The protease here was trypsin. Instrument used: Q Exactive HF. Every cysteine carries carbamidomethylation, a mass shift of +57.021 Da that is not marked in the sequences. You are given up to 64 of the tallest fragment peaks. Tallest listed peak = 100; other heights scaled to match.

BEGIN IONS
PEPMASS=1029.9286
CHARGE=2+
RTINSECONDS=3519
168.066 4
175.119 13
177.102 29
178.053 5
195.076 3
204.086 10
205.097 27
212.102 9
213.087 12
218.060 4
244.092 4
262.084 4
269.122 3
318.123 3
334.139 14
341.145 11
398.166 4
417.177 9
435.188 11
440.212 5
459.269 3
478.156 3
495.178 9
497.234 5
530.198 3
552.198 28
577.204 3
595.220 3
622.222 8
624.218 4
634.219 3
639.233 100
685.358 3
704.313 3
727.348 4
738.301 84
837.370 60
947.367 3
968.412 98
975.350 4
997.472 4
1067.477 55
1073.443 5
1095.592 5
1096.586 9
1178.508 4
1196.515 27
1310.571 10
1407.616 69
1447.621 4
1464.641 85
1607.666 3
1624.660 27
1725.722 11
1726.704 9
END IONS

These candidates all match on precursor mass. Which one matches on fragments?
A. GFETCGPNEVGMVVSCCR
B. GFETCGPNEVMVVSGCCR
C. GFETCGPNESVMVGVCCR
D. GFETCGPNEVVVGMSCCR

The peptide is GFETCGPNEVMVVSGCCR (B).

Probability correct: 0.99
Peak annotations: 639.233 -> y5, 968.412 -> y8, 1464.641 -> y13, 738.301 -> y6, 1407.616 -> y12, 837.370 -> y7, 1067.477 -> y9, 177.102 -> a2, 552.198 -> y4, 1196.515 -> y10, 205.097 -> b2, 1624.660 -> y14, 334.139 -> b3, 175.119 -> y1, 435.188 -> b4, 341.145 -> internal-PNE, 1725.722 -> y15, 1310.571 -> y11, 212.102 -> internal-PN, 495.178 -> y3, 417.177 -> b4-H2O, 440.212 -> internal-PNEV, 1073.443 -> b10-H2O, 1178.508 -> y10-H2O, 262.084 -> internal-TC, 1447.621 -> y13-NH3, 398.166 -> internal-GPNE, 244.092 -> internal-NE, 218.060 -> internal-CG, 975.350 -> b9-NH3, 595.220 -> b5, 704.313 -> y12 2+, 318.123 -> y2-NH3, 577.204 -> b5-H2O, 478.156 -> y3-NH3, 269.122 -> internal-GPN